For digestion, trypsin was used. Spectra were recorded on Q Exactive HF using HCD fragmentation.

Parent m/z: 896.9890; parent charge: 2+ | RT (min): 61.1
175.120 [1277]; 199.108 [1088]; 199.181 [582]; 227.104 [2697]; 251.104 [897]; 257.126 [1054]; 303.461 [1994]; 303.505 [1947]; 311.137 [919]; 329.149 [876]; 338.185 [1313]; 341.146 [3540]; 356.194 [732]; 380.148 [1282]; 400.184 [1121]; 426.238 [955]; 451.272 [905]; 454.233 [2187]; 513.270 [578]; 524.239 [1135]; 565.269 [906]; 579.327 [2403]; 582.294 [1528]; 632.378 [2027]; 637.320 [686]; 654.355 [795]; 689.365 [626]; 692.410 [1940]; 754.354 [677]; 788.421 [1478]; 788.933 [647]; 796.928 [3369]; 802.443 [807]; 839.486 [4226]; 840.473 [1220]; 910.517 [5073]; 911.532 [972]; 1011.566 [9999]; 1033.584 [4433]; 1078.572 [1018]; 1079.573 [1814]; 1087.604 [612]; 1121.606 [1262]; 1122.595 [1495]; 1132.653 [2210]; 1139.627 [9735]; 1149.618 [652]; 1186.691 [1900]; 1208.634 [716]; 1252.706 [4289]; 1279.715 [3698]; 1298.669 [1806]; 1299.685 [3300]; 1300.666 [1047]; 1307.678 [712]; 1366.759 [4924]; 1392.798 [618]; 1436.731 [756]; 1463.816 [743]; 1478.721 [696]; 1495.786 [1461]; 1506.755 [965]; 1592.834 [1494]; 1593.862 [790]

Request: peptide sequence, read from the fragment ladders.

The 2+ precursor ion, m/z 896.9890, has neutral mass 1791.963 Da.

y series, reading in from the C-terminus, initial value water plus a proton (19.018):
y1 175.120: +156.102 = R
y2 338.185: +163.065 = Y
y3 451.272: +113.087 = L/I
y4 579.327: +128.055 = Q
y5 692.410: +113.083 = L/I
y6 839.486: +147.076 = F
y7 910.517: +71.031 = A
y8 1011.566: +101.049 = T
y9 1139.627: +128.061 = Q
y10 1252.706: +113.079 = L/I
y11 1366.759: +114.053 = N
y12 1495.786: +129.027 = E
y13 1592.834: +97.048 = P
What remains between the final y ion and the whole peptide (MH+)? 200.14 = a gap that this step does not resolve

Combined: [gap 200.14]PENLQTAFLQLYR. These steps give only the mass of each gap. Leu and Ile weigh the same, so both are written L.

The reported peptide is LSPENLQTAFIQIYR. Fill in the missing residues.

LS accounts for the 200.14 gap (calc. 200.116).
Peptide mass: 1791.952 Da (calculated).

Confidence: highly likely
Annotation:
y(1): 175.12
int(PE-CO): 199.11
int(PE): 227.10
y(2): 338.19
int(PEN): 341.15
y(3): 451.27
int(PENL): 454.23
b(5)-NH3: 524.24
y(4): 579.33
int(PENLQ): 582.29
b(6)-NH3: 637.32
b(6): 654.36
y(5): 692.41
y(13)-NH3^2: 788.42
y(13)^2: 796.93
y(6): 839.49
y(7): 910.52
y(8): 1011.57
y(9)-H2O: 1121.61
y(9)-NH3: 1122.60
y(9): 1139.63
y(10): 1252.71
y(11): 1366.76
y(12): 1495.79
y(13): 1592.83
Looks chimeric with: AANVEVEPYWPGLFAK/2 at m/z 895.96, with b(3) 257.13, b(4) 356.19, y(6) 632.38, y(9) 1078.57